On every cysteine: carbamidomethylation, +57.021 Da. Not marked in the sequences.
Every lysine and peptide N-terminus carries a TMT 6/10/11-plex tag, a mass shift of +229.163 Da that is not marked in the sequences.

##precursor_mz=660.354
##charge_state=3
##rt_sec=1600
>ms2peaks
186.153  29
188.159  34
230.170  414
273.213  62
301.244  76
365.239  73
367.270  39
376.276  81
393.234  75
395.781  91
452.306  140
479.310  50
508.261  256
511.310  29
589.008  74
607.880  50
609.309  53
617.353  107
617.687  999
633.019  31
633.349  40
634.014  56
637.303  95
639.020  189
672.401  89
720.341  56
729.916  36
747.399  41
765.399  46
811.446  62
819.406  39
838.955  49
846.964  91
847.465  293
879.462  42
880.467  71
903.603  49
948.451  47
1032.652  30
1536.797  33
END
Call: YDEM[Oxidation]VESM[Oxidation]KK [confident]
Formula: C77[13C]12H146N15[15N]3O27S2
Calculated mass: 1978.0360 Da
Cleavages seen: 5 of 9
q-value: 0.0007
Source protein: 14-3-3 protein epsilon (Ywhae, P62259)
Residues: 20-29
Observed mass: 1978.040 Da
Order taken from the database: M4-M8
Peak annotations: 230.170 -> whole tag; 365.239 -> a1; 367.270 -> y2 2+; 376.276 -> y1; 393.234 -> b1; 508.261 -> b2; 609.309 -> a3; 637.303 -> b3; 639.020 -> parent-CH4SO 3+; 720.341 -> b4-CH4SO; 819.406 -> b5-CH4SO; 903.603 -> y4-CH4SO; 948.451 -> b6-CH4SO; 1032.652 -> y5-CH4SO

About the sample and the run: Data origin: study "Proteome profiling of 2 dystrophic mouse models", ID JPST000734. Origin (species): Mus musculus. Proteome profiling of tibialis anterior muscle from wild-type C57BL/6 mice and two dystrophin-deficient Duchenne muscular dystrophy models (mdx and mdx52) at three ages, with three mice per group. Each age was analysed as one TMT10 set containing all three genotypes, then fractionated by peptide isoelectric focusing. Experimental condition: strain: C57BL/6 background; material: tibialis anterior muscle; health: mixed: healthy and Duchenne muscular dystrophy models; time: 16 weeks of age; multiplexed genotypes: wild type, mdx, mdx52 (3 mice each); fraction: IEF fraction 63. Peptides were produced with trypsin as the protease. Instrument and fragmentation method: Q Exactive, HCD.